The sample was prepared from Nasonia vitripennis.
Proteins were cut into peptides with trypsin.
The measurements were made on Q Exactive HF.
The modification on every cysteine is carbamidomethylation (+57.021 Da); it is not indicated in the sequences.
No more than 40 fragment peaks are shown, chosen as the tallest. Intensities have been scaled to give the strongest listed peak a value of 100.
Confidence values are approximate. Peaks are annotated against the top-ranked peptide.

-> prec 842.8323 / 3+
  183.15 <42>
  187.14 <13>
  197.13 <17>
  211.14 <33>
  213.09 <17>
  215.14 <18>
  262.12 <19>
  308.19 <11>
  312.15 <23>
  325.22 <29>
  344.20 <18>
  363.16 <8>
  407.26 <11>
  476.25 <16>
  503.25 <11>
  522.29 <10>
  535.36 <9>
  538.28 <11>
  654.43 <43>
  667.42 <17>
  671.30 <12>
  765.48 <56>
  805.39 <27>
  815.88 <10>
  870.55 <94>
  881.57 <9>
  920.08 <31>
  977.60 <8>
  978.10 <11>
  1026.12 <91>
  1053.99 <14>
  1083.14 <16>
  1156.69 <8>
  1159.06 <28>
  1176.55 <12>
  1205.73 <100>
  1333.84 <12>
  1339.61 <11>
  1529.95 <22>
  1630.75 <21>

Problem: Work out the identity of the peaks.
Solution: 654.43 is y6, 1205.73 is y11, 1333.84 is y12 +K, 667.42 is y12^2+, 1529.95 is y14 +PV, 765.48 is y14^2+, 870.55 is y16^2+ +PL, 920.08 is y17^2+ +V, 977.60 is y18^2+ +D, 1026.12 is y19^2+ +P, 1083.14 is y20^2+ +N, 1156.69 is y21^2+ +F, 215.14 is b2 +LT, 476.25 is b4 +FN, 197.13 is b2-H2O, 344.20 is b3-H2O, 671.30 is b6-NH3, 187.14 is a2, 183.15 is internal-PL-CO, 211.14 is internal-PL, 213.09 is internal-PD, 262.12 is internal-FN, 308.19 is internal-PLP, 312.15 is internal-PDV, 325.22 is internal-PVK, 363.16 is internal-TFN, 407.26 is internal-VPLP, 522.29 is internal-PDVPL, 535.36 is internal-PLPVK, 978.10 is y18^2+ M+1

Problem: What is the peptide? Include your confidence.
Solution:
  LTFNPDVPLPVKPNLNIPVAVLR 0.99

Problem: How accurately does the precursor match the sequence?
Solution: The expected m/z is 842.8317, making the error +0.7 ppm.

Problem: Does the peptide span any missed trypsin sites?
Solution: No site was missed.